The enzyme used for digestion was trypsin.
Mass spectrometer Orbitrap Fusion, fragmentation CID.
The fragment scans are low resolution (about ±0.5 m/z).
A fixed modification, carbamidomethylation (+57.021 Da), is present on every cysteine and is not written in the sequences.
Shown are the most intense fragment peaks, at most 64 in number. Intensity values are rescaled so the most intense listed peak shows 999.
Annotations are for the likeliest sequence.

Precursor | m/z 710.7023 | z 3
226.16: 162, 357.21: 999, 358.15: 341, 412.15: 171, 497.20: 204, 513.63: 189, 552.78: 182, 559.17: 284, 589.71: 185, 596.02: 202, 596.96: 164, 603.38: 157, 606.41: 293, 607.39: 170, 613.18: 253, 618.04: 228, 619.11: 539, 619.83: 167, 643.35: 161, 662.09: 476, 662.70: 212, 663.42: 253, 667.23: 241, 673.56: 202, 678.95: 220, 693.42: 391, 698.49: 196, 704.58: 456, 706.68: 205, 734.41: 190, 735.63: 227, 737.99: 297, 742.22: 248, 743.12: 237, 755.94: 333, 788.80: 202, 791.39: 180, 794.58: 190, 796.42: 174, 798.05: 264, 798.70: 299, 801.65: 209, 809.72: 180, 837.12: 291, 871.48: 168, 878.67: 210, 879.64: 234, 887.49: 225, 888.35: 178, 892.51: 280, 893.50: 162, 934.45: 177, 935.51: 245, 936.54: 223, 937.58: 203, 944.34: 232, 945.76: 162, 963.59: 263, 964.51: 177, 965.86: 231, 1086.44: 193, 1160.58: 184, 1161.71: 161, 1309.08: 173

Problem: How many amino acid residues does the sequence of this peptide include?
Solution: 23 residues long.

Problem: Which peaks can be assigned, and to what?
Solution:
  357.21 y4
  606.41 b5
  663.42 b6
  734.41 b7
  791.39 b8
  935.51 b10
  1160.58 b13
  673.56 b15(2+)
  801.65 b17(2+)
  837.12 b18(2+)
  887.49 b19(2+)
  878.67 b9 or b19-H2O(2+)
  704.58 prec-H2O(3+)
  358.15 y4+i
  1161.71 b13+i

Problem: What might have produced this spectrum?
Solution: HELLLGAGSGPGAGQQQATPGAL
Probability: 0.99